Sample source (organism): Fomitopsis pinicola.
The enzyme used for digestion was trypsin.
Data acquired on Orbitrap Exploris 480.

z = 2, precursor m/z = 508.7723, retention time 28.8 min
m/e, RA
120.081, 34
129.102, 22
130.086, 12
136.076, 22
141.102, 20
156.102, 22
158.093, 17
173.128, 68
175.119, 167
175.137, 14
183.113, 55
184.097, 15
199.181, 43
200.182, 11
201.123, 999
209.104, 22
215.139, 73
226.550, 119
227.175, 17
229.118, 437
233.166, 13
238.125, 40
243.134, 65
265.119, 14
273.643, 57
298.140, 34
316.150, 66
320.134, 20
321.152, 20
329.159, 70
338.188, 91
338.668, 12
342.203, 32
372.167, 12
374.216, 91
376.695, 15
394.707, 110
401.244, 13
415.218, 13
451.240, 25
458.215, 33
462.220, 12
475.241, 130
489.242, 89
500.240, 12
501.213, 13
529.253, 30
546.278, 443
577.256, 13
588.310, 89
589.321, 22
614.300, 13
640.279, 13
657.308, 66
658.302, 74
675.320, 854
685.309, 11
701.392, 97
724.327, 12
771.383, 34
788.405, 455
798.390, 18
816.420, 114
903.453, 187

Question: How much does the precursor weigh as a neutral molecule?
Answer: From (m/z − 1.00728) × 2 we get 1015.530 Da.

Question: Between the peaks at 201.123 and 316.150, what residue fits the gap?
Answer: The spacing of 115.027 matches aspartate (D), whose residue mass is 115.027.

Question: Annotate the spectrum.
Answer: 158.093 (y1-NH3); 173.128 (a2); 175.119 (y1); 183.113 (b2-H2O); 201.123 (b2); 298.140 (b3-H2O); 316.150 (b3); 374.216 (y3); 415.218 (internal-SDLV); 489.242 (y4); 588.310 (y5); 701.392 (y6); 816.420 (y7); 903.453 (y8)

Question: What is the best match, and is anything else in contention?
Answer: ISDLVDAQR - confident, 99%
Probable co-eluting peptide: DLIEAHYR [z=2] - 229.118 (b2); 342.203 (b3); 475.241 (y3); 546.278 (y4); 675.320 (y5); 788.405 (y6)